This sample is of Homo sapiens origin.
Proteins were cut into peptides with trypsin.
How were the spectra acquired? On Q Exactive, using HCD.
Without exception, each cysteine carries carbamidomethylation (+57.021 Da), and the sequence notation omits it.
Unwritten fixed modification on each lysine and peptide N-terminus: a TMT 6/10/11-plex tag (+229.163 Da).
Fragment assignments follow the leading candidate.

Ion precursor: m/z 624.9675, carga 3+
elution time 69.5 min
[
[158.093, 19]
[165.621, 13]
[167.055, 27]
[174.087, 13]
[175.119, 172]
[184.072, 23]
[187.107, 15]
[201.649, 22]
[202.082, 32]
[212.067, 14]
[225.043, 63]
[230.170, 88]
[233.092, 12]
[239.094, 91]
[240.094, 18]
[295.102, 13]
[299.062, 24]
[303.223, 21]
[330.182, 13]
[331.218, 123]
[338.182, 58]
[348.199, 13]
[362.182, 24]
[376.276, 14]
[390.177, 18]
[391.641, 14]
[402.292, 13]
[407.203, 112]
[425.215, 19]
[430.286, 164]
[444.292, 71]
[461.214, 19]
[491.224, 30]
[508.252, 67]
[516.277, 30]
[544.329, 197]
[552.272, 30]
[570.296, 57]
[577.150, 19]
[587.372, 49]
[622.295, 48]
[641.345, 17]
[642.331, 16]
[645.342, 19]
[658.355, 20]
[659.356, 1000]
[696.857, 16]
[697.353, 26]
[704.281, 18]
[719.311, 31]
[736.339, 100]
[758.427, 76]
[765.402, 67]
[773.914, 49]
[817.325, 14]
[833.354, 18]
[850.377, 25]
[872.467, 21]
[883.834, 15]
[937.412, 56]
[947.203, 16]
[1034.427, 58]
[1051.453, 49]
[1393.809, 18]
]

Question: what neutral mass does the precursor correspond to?
In daltons, 1871.881, from (m/z − 1.00728) × 3.

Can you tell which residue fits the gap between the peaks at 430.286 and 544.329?
The gap is 114.043, which matches asparagine (N), residue mass 114.043.

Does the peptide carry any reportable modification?
Yes, it has oxidation on M11.

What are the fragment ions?
y1-17 158.093, internal-NS-28 174.087, y1 175.119, internal-NS-18 184.072, internal-NS 202.082, intact tag 230.170, a1 303.223, b1 331.218, y2 338.182, a2 402.292, y3-18 407.203, y3 425.215, b2 430.286, y4-64 508.252, b3 544.329, y5-64 622.295, b4-18 641.345, b4-17 642.331, b4 659.356, y6-64 736.339, b5 758.427, y7-64 850.377, b6 872.467, y8-64 937.412, y9-64 1051.453

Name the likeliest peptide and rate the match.
1. TVNDVNSNNNM(+15.99)SYR - highly likely